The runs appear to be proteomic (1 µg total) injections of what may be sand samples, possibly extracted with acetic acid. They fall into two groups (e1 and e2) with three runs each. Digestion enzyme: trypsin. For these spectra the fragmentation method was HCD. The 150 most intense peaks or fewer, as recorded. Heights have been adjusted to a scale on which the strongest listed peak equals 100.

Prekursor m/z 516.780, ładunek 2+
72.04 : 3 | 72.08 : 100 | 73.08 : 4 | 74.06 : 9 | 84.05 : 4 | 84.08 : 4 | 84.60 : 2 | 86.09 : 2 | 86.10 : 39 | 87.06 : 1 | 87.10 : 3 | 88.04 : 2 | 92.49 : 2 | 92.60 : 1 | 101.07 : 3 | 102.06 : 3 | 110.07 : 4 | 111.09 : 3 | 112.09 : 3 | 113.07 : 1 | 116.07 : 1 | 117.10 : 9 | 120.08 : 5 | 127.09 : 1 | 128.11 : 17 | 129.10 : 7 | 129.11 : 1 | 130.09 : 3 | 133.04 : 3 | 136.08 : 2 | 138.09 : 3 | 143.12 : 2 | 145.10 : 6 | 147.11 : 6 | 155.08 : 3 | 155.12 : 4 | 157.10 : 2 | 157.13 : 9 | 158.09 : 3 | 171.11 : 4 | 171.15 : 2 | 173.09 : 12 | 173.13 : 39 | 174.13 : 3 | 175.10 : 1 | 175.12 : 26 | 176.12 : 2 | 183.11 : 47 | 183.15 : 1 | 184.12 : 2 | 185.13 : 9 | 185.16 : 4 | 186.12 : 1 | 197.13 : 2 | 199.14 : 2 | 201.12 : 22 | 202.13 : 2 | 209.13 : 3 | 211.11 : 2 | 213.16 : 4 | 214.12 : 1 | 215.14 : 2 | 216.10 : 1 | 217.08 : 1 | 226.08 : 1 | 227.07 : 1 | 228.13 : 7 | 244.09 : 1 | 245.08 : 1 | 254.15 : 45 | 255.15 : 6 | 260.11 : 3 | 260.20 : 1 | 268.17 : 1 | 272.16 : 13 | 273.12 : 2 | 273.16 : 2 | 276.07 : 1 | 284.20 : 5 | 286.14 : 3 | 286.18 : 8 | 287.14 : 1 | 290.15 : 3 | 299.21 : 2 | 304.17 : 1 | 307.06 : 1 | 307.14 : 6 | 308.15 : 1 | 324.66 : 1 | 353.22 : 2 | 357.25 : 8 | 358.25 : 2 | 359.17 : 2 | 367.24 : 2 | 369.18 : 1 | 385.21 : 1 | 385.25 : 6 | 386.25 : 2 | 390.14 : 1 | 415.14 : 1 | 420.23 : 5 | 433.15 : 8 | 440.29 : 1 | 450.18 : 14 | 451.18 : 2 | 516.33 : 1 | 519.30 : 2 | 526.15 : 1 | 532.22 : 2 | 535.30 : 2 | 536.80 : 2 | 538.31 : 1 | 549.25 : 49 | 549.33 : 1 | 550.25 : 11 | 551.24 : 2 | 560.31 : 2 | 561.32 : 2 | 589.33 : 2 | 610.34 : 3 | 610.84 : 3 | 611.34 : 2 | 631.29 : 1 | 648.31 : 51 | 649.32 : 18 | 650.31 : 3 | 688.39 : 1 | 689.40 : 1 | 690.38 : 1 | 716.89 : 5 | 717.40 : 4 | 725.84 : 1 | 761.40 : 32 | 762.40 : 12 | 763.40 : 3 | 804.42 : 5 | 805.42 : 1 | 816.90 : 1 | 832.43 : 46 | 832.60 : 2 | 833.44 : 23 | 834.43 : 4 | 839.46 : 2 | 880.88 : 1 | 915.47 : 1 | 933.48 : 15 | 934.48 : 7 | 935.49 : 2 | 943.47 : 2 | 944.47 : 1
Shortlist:
1. VTALVVC(cam)DR	99%
Modifications: carbamidomethylation on C7
Elemental formula: C43H77N13O14S
Calculated monoisotopic mass: 1031.5434 Da
Share of listed intensity explained: 78%
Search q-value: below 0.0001
Precursor neutral mass: 1031.545 Da
Stretches of unproven order: none
Identified fragments: 72.08 imm V, 73.08 imm V M+1, 74.06 imm T, 86.10 imm L/I, 87.10 imm L/I M+1, 88.04 imm D, 112.09 imm R-NH3, 133.04 imm C(cam), 145.10 int TA-CO, 155.08 int TA-H2O, 157.13 int AL-CO, 158.09 y(1)-NH3+, 171.15 int VV-CO, 173.09 int TA, 173.13 a(2)+, 174.13 a(2)+ M+1, 175.12 y(1)+, 176.12 y(1)+ M+1, 183.11 b(2)-H2O+, 184.12 b(2)-H2O+ M+1, 185.13 int AL, 185.16 int LV-CO, 199.14 int VV, 201.12 b(2)+, 202.13 b(2)+ M+1, 213.16 int LV, 254.15 b(3)-H2O+, 255.15 b(3)-H2O+ M+1, 260.11 int VC(cam), 268.17 int TAL-H2O, 272.16 b(3)+, 273.12 y(2)-NH3+, 273.16 b(3)+ M+1, 276.07 int C(cam)D, 284.20 int ALV, 286.18 int TAL, 290.15 y(2)+, 324.66 y(5)++, 357.25 a(4)+, 358.25 a(4)+ M+1, 359.17 int VVC(cam), 367.24 b(4)-H2O+, 385.25 b(4)+, 386.25 b(4)+ M+1, 433.15 y(3)-NH3+, 450.18 y(3)+, 451.18 y(3)+ M+1, 532.22 y(4)-NH3+, 549.25 y(4)+, 550.25 y(4)+ M+1, 631.29 y(5)-NH3+, 648.31 y(5)+, 649.32 y(5)+ M+1, 761.40 y(6)+, 762.40 y(6)+ M+1, 763.40 y(6)+ M+2, 832.43 y(7)+, 833.44 y(7)+ M+1, 915.47 y(8)-H2O+, 933.48 y(8)+, 934.48 y(8)+ M+1, 935.49 y(8)+ M+2